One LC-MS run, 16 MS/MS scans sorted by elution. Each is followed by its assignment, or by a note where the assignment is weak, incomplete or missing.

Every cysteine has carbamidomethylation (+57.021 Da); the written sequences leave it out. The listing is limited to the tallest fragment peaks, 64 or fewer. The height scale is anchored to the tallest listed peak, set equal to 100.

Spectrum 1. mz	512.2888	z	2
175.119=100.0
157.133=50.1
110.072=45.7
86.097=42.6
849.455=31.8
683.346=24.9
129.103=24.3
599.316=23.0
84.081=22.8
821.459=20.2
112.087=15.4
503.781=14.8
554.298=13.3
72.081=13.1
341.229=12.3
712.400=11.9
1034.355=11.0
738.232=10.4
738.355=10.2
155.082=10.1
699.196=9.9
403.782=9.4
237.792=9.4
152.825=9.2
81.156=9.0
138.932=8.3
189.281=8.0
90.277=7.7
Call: ALREEIHR - 0.85; something unlisted - 0.15
Calculated mass: 1022.5621 Da
Share of listed intensity explained: 70%
Bond coverage: 5 of 7
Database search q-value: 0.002
Stretches of unproven order: A1-R3
Marked peaks:
175.119  y1
554.298  y4
683.346  y5
341.229  b3
599.316  b5
712.400  b6
849.455  b7
157.133  a2
821.459  a7
503.781  prec-NH3^2
86.097  L/I immonium
110.072  H immonium
112.087  R-NH3 immonium

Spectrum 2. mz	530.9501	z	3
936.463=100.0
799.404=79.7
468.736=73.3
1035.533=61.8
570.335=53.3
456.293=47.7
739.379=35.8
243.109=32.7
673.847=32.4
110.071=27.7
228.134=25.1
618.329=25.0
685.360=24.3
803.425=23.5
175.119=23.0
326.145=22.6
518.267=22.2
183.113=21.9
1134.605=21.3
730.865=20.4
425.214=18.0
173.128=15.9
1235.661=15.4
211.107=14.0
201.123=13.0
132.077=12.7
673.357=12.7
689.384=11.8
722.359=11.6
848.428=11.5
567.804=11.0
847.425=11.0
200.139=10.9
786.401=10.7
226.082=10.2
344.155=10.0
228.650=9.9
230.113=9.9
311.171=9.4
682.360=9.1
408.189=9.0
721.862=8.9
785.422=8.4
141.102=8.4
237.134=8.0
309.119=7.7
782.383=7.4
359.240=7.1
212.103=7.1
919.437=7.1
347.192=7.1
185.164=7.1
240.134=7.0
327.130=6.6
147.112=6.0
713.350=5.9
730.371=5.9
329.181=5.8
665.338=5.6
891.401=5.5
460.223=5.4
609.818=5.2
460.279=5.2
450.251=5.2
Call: none found

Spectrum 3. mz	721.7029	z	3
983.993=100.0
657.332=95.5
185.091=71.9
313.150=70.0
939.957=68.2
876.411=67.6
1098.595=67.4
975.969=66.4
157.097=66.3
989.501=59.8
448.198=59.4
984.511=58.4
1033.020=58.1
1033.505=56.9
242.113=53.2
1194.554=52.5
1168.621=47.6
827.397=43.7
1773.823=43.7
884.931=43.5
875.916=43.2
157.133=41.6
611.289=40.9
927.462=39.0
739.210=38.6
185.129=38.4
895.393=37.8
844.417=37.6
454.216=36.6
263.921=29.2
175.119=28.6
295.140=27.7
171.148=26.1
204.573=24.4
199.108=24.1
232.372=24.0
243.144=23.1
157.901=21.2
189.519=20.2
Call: no reliable match

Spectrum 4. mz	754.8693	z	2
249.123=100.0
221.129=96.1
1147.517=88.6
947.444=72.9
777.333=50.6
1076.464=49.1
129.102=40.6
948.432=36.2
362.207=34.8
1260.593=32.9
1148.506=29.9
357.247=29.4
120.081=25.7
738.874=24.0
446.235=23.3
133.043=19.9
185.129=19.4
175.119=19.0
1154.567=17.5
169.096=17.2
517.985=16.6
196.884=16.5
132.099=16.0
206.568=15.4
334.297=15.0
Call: TFLAEGLSEDEAAR - 0.90
Calculated mass: 1507.7155 Da
Share of listed intensity explained: 62%
Bond coverage: 6 of 13
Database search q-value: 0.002
Stretches of unproven order: T1-F2, A4-E5, G6-L7, S8-D10, E11-A13
Marked peaks:
175.119  y1
446.235  y4
777.333  y7
947.444  y9
1147.517  y11
1260.593  y12
249.123  b2
362.207  b3
221.129  a2
185.129  LA internal
120.081  F immonium

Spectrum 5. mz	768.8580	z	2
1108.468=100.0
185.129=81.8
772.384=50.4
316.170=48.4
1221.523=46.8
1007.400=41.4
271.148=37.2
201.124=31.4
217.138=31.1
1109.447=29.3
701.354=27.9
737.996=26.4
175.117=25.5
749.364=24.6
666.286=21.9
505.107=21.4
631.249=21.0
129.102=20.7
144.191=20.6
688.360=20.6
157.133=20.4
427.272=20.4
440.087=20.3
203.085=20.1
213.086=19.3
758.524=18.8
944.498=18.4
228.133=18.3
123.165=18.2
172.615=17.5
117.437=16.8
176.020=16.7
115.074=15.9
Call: IAMLTCYDYSTAK - 0.85; something unlisted - 0.15
Calculated mass: 1535.7000 Da
Share of listed intensity explained: 40%
Bond coverage: 4 of 12
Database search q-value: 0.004
Stretches of unproven order: I1-A2, C6-K13
Marked peaks:
1007.400  y8
1108.468  y9
1221.523  y10
185.129  b2
316.170  b3
129.102  y1-H2O
201.124  y2-NH3
157.133  a2

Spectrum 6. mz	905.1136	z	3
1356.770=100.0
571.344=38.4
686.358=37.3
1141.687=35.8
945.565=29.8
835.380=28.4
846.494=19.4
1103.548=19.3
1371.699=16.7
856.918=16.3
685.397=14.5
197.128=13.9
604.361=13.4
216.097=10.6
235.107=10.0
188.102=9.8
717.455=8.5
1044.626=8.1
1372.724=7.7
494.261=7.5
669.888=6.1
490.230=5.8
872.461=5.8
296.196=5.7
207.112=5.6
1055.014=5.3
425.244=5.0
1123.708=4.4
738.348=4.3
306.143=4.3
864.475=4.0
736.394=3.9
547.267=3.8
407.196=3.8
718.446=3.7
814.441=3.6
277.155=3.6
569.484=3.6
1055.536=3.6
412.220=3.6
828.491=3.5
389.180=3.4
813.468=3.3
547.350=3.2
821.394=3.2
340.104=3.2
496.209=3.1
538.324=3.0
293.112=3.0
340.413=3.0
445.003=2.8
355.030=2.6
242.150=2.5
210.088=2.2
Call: SFATTPPALDPEDPRNPALQEQYR - 0.90
Calculated mass: 2712.3144 Da
Share of listed intensity explained: 23%
Bond coverage: 7 of 23
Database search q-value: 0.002
Stretches of unproven order: S1-F2, P7-D10, P11-D13, P14-R24
Marked peaks:
1371.699  y11
686.358  y11^2
856.918  y14^2
1055.014  y18^2
1103.548  y19^2
235.107  b2
306.143  b3
407.196  b4
389.180  b4-H2O
490.230  b5-H2O
207.112  a2
494.261  PPALD internal

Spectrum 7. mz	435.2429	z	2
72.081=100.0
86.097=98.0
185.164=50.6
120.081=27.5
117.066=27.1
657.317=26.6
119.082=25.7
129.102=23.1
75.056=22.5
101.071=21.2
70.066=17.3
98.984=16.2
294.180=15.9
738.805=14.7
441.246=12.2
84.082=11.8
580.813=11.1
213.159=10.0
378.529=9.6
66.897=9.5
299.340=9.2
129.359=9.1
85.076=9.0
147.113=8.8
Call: VLTDFFK - 0.65; something unlisted - 0.35
Marked peaks:
147.113  y1
294.180  y2
441.246  y3
657.317  y5
213.159  b2
129.102  y1-H2O
185.164  a2
72.081  V immonium
84.082  K-NH3 immonium
86.097  L/I immonium
120.081  F immonium

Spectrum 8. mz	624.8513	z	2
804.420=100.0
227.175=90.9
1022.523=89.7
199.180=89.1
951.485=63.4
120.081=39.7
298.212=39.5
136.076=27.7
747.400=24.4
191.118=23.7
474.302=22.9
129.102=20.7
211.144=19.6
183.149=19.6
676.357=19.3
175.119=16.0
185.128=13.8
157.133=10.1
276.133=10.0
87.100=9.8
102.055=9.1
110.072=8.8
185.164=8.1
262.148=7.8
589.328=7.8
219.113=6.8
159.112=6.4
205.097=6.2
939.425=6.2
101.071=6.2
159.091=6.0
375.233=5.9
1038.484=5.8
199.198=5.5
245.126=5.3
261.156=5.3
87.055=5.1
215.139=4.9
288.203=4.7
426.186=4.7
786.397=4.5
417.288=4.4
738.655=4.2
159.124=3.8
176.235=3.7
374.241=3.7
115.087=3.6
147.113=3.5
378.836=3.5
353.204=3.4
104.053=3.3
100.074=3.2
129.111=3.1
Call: not identified

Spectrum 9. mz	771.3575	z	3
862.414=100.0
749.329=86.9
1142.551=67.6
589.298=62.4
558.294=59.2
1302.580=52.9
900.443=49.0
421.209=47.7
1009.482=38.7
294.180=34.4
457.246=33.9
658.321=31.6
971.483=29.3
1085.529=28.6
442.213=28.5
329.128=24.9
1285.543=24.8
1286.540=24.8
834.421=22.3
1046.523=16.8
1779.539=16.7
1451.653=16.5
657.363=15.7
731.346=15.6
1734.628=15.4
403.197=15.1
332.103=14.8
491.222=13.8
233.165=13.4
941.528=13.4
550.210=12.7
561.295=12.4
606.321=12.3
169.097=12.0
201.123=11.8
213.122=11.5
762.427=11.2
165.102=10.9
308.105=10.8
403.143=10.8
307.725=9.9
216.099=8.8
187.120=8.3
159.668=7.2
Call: unidentified

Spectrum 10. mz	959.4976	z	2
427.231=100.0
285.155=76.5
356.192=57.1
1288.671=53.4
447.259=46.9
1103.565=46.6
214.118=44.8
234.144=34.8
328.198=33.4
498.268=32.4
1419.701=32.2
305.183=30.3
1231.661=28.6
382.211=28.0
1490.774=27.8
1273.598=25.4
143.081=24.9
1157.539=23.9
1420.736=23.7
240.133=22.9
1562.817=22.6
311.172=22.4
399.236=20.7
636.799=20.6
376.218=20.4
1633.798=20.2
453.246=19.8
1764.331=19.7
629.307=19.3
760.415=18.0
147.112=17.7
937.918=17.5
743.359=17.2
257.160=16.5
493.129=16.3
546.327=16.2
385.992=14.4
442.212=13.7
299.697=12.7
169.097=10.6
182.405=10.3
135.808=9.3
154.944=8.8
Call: no peptide assigned

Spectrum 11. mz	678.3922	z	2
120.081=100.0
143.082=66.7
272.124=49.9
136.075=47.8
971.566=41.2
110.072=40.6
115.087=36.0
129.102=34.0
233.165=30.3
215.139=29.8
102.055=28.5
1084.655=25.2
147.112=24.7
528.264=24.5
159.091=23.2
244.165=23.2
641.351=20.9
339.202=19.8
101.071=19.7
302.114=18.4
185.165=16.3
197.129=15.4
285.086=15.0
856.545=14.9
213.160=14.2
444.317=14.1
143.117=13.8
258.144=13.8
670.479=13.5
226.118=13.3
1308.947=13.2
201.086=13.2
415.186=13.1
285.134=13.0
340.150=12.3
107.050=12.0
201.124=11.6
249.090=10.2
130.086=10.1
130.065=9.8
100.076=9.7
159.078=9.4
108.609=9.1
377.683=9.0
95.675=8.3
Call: AAEIDADIILLAK - 0.98
Calculated mass: 1354.7708 Da
Share of listed intensity explained: 37%
Bond coverage: 7 of 12
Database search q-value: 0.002
Stretches of unproven order: A6-D7, L10-A12
Marked peaks:
147.112  y1
444.317  y4
670.479  y6
856.545  y8
971.566  y9
1084.655  y10
143.082  b2
272.124  b3
129.102  y1-H2O
130.086  y1-NH3
201.124  y2-NH3
115.087  a2
102.055  E immonium

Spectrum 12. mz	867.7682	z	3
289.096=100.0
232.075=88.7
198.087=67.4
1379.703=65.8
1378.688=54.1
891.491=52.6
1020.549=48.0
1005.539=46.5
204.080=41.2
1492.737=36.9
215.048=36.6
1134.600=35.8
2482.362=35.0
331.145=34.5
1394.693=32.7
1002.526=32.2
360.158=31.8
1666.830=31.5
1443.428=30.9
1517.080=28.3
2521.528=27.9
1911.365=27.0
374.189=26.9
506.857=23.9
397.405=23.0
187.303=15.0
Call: unassigned

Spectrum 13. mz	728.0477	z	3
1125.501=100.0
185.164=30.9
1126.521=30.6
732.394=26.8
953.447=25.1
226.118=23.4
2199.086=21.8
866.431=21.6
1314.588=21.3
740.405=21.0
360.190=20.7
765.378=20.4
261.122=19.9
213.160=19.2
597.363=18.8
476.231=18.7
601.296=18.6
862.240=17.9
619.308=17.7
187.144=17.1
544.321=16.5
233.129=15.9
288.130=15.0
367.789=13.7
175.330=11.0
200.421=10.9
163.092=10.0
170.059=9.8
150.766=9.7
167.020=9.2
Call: VLPYVTSALIGDSTDNEFLK - 0.90
Calculated mass: 2181.1205 Da
Share of listed intensity explained: 40%
Bond coverage: 5 of 19
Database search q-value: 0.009
Stretches of unproven order: V1-L2, P3-I10, G11-D12, D15-K20
Marked peaks:
765.378  y6
866.431  y7
953.447  y8
1125.501  y10
213.160  b2
185.164  a2
360.190  PYV internal
619.308  PYVTSA internal

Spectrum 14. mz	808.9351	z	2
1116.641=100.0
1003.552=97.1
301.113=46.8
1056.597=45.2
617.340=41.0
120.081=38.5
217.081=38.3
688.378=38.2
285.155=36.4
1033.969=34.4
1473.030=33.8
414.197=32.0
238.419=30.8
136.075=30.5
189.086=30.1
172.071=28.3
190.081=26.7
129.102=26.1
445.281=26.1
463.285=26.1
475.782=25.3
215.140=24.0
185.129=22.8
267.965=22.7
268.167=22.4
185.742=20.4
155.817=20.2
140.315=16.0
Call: SENGLLTTIAWGLGGK - 0.90
Calculated mass: 1615.8570 Da
Share of listed intensity explained: 50%
Bond coverage: 5 of 15
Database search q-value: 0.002
Stretches of unproven order: S1-E2, N3-L5, T7-I9, W11-K16
Marked peaks:
617.340  y6
688.378  y7
1003.552  y10
1116.641  y11
217.081  b2
129.102  y1-H2O
189.086  a2
285.155  NGL internal
301.113  ENG internal
414.197  ENGL internal

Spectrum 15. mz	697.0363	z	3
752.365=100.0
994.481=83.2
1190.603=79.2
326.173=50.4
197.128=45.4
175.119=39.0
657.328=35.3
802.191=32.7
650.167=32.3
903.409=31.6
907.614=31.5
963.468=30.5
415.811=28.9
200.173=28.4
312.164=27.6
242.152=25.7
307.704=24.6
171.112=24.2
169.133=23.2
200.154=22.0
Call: unassigned

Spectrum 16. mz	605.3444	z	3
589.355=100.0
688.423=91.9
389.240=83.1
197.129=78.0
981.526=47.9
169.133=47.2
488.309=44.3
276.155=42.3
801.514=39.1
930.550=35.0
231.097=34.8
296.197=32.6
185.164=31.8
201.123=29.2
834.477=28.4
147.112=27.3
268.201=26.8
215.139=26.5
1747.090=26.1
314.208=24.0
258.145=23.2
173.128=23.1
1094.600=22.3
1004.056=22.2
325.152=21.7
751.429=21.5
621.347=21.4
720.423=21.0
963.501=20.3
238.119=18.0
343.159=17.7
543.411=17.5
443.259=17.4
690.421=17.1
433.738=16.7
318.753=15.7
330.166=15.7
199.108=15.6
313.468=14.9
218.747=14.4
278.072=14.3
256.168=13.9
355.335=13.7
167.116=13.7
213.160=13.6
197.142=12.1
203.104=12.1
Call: unidentified

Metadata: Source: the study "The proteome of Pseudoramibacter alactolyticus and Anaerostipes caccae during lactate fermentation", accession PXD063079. Species listed for the study: Anaerostipes caccae and Pseudoramibacter alactolyticus. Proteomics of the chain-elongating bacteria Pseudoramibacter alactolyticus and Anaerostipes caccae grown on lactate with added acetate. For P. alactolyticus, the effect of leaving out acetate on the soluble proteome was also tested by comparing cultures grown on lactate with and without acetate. Sample conditions: material: cells; time: mid-exponential phase. Digestion enzyme: trypsin. Run on Q Exactive, fragmented with HCD.